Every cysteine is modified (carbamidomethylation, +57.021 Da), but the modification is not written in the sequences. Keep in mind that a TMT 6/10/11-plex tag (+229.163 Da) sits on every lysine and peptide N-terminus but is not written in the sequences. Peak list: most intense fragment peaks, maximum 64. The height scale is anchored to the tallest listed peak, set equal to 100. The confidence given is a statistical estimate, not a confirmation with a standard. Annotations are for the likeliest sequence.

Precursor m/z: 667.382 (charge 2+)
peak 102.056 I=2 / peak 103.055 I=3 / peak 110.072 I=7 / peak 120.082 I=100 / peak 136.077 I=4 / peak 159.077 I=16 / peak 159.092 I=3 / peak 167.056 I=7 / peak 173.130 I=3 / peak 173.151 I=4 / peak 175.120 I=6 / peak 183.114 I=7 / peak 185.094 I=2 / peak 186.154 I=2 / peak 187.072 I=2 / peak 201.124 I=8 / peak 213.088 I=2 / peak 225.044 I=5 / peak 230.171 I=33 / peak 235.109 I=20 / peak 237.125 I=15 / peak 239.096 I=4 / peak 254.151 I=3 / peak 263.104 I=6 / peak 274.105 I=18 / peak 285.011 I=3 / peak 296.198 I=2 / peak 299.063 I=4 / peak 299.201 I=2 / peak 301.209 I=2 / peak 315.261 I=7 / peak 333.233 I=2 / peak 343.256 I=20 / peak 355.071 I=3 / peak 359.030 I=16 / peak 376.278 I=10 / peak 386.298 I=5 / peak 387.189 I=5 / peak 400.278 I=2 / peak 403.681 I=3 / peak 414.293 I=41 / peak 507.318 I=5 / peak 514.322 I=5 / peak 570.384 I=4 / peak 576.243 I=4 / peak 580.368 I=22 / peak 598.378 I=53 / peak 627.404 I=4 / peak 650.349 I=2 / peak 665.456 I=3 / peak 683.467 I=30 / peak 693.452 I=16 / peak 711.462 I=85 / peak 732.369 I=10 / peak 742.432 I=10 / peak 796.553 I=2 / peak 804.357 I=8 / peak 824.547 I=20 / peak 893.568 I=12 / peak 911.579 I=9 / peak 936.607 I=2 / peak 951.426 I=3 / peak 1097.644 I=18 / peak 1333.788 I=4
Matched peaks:
237.13: y2 +FA
343.26: b1 +L
414.29: b2 +A
598.38: b4 +PS
711.46: b5 +I
824.55: b6 +L
911.58: b7 +S
1097.64: b9 +AD
580.37: b4-H2O
693.45: b5-H2O
893.57: b7-H2O
315.26: a1
386.30: a2
570.38: a4
683.47: a5
796.55: a6
159.08: internal-SA
173.13: internal-SI-CO
183.11: internal-SI-H2O
185.09: internal-PS
187.07: internal-AD
201.12: internal-SI
235.11: internal-DF-CO
263.10: internal-DF
274.11: internal-SAD
387.19: internal-LSAD
120.08: imm. F
230.17: tag ion
Top candidate: LAPSILSADFA (prob. 0.50); else IAPSILSADFA (prob. 0.50)
Leucine and isoleucine cannot be told apart here.

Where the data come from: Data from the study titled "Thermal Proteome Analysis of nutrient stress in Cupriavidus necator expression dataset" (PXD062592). This sample is of Cupriavidus necator H16 origin. Sample details: strain: H16; material: cells. The digesting enzyme was trypsin. The mass spectrometer used for acquisition was Q Exactive. Peaks come from MaxQuant's processed lists, in which most multiply charged fragments are given as 1+.